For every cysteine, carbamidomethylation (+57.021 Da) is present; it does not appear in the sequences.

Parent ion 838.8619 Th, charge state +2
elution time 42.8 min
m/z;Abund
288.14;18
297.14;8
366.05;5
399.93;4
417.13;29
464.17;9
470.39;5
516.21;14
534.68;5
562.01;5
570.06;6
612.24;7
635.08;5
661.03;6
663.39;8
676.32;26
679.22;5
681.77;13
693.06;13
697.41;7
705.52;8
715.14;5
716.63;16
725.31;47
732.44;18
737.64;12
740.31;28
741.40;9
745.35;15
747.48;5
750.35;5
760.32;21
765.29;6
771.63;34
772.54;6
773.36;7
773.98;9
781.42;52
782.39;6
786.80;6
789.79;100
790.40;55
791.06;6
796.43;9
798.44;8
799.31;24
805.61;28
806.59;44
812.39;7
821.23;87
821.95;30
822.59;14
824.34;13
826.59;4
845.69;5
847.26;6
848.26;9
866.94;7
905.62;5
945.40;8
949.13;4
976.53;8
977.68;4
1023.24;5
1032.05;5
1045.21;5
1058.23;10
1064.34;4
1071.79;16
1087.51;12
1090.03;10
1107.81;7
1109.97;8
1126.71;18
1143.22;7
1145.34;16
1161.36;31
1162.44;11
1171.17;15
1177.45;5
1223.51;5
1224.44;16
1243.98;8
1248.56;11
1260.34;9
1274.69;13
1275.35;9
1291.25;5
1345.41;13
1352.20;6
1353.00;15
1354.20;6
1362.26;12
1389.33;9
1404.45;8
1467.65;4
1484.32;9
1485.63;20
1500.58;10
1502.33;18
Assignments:
ion	m/z
y2 +IR	288.14
y3 +E	417.13
y5 +FV	663.39
y7 +DS(ph)	945.40
y9 +SE	1161.36
y10 +S	1248.56
y12(2+) +GG	681.77
y13(2+) +S	725.31
b12	1260.34
b13 +E	1389.33
y6-18	812.39
y8-98	976.53
y12-17	1345.41
y13-98(2+)	676.32
b3-18	297.14
b8-17	715.14
b11-18	1143.22
b6 or y4	516.21
prec-98(2+)	789.79
y8-98 iso1	977.68
What it could be:
1. LNSGGSSEDS(ph)FVEIR 0.80
2. LNSGGSS(ph)EDSFVEIR 0.10
3. LNSGGS(ph)SEDSFVEIR 0.10
These differ only in where the modification sits.
Protein: Optineurin (Optn, Q8K3K8) | Protein positions: 178-192 | Taxon: Mus musculus | Neutral mass: 1675.709 Da

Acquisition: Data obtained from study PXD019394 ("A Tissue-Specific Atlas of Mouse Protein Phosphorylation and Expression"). Sample organism: Mus musculus. Part of a tissue atlas of mouse protein expression and phosphorylation across nine tissues. These runs hold brain protein expression profiled by GeLC-MS, with 12 gel slices, and testis phosphoproteome profiled by SCX fractionation and IMAC enrichment, with 12 fractions each injected twice. Recorded for this sample: run type: fraction series; material: testis; extract: phosphopeptides, SCX-IMAC enrichment; fraction: 4. The protease here was trypsin. Instrument: LTQ Orbitrap, CID. Fragment tolerance: 0.5 m/z.